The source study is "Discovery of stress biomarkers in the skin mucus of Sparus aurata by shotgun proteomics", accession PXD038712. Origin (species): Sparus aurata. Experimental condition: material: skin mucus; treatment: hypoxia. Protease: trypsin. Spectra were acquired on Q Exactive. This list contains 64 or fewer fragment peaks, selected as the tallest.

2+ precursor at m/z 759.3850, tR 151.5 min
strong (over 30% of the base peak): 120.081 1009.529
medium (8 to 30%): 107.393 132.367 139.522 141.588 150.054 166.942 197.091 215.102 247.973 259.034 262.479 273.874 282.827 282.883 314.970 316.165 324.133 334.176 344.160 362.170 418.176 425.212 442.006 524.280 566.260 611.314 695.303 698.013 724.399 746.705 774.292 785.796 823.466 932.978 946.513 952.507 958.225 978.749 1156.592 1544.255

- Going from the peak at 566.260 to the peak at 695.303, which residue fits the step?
  A residue mass of 129.043, that of glutamate (E), matches the observed gap of 129.043.

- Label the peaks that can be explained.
  y3 +YSR 425.212
y4 +V 524.280
y5 +S 611.314
y6 +L 724.399
y7 +V 823.466
y8 +E 952.507
y9 +G 1009.529
y10 +F 1156.592
b2 +(+42.01)-AT 215.102
b3 +F 362.170
b5 +FG 566.260
b6 +E 695.303
b2-H2O 197.091
b3-H2O 344.160
a3 334.176
imm. F 120.081

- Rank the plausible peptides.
  * (+42.01)-ATFFGEVLSVYSR: firm, 99%

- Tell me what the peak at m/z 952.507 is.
  m/z 952.507 represents y8, namely the last 8 residues (EVLSVYSR), charge 1+.

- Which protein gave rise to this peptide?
  Proteasome assembly chaperone 1 (psmg1, A0A671TTW9), residues 2 to 14.

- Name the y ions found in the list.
  y3, y4, y5, y6, y7, y8, y9 and y10.